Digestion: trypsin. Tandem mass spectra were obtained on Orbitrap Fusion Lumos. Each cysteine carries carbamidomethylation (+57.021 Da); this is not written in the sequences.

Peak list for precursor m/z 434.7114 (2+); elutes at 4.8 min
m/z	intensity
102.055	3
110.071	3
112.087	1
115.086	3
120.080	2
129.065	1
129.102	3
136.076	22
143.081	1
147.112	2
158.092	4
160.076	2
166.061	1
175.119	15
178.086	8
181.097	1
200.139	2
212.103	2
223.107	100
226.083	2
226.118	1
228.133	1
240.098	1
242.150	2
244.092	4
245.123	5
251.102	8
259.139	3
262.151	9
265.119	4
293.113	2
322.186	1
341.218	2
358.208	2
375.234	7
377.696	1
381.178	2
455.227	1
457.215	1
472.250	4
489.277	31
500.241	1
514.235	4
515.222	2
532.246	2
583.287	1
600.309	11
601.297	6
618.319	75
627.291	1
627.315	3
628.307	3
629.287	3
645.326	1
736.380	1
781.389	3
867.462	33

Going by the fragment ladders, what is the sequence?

With m/z 434.7114 and charge 2+, the precursor has a neutral mass of 867.408 Da.

y series | from C-terminus | start H2O + H+ (19.018):
y1 175.119: +156.101 = R
y2 262.151: +87.032 = S
y3 375.234: +113.083 = L/I
y4 489.277: +114.043 = N
y5 618.319: +129.042 = E
y6 781.389: +163.070 = Y
How far from the last y ion to MH+? 87.03 = S

The sequence assigned to this spectrum is SYENLSR, and its computed mass is 867.409 Da. The masses do not tell L from I, so that choice is not read from the ladders.

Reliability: 0.99
Annotated peaks: 175.119: y1+ +R | 262.151: y2+ +S | 375.234: y3+ +L | 489.277: y4+ +N | 618.319: y5+ +E | 781.389: y6+ +Y | 251.102: b2+ +SY | 158.092: y1-NH3+ | 245.123: y2-NH3+ | 358.208: y3-NH3+ | 472.250: y4-NH3+ | 600.309: y5-H2O+ | 601.297: y5-NH3+ | 223.107: a2+ | 200.139: internal-NL-CO | 226.083: internal-EN-H2O | 228.133: internal-NL | 244.092: internal-EN | 265.119: internal-YE-CO | 293.113: internal-YE | 102.055: Imm-E | 112.087: Imm-R-NH3 | 136.076: Imm-Y